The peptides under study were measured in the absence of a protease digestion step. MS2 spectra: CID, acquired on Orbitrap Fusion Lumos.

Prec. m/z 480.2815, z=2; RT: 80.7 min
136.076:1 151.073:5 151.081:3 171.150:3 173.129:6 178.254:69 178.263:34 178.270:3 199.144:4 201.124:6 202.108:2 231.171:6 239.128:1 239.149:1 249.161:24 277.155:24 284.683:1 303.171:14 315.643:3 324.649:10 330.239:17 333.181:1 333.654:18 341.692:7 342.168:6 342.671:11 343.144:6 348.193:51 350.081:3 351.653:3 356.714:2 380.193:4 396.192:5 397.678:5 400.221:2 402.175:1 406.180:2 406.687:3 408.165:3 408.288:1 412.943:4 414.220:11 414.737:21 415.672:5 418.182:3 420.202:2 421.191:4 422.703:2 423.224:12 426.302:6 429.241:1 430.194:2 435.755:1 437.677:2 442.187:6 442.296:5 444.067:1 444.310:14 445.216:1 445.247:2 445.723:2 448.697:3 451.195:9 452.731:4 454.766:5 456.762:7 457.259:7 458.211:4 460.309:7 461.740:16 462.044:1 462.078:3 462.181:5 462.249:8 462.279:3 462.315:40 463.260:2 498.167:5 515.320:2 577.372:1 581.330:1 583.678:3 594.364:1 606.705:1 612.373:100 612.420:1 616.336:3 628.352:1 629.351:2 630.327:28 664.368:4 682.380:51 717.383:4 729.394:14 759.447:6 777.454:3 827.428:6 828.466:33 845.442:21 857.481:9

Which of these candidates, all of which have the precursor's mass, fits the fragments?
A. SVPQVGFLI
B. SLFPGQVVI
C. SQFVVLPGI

Answer: B

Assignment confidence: high, 99%
Peak labels: 231.171 = y2 +VI, 330.239 = y3 +V, 515.320 = y5 +GQ, 612.373 = y6 +P, 759.447 = y7 +F, 201.124 = b2 +SL, 348.193 = b3 +F, 445.247 = b4 +P, 630.327 = b6 +GQ, 729.394 = b7 +V, 828.466 = b8 +V, 173.129 = a2